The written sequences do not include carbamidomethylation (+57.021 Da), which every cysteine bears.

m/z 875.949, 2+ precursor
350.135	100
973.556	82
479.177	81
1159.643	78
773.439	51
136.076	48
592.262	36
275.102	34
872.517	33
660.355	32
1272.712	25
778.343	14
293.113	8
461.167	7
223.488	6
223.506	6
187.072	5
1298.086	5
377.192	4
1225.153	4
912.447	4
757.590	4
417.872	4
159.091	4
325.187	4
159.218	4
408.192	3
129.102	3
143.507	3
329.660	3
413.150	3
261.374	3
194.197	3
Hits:
  (ac)-SYGELWTVLGNWRK (99%)
Mods: acetylation on the N-terminus; Calculated monoisotopic mass: 1749.8839 Da; Explained intensity: 91%; Backbone bonds with an ion: 8 of 13; Source protein: Uncharacterized protein (NVIE_021380, A0A060HIN2); Residues: 2-15; Organism: Nitrososphaera viennensis; Observed mass: 1749.883 Da; Order taken from the database: S1-Y2, G10-K14
Ions assigned:
350.135 b3
973.556 y8
479.177 b4
1159.643 y9
773.439 y6
136.076 immonium Y
592.262 b5
275.102 b2-H2O
872.517 y7
660.355 y5
1272.712 y10
778.343 b6
293.113 b2
461.167 b4-H2O
187.072 internal GE
159.091 immonium W
129.102 y1-H2O

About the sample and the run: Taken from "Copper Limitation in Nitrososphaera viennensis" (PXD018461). Material from Nitrososphaera viennensis EN76 was analysed. Experimental condition: strain: EN76; material: cells; treatment: copper limitation (TETA chelator); time: 13 days; extract: TRIzol protein extract. Protein cleavage by trypsin. Mass spectrometer used: Q Exactive Plus. Charge deconvolution was applied to those fragments whose charge was readable.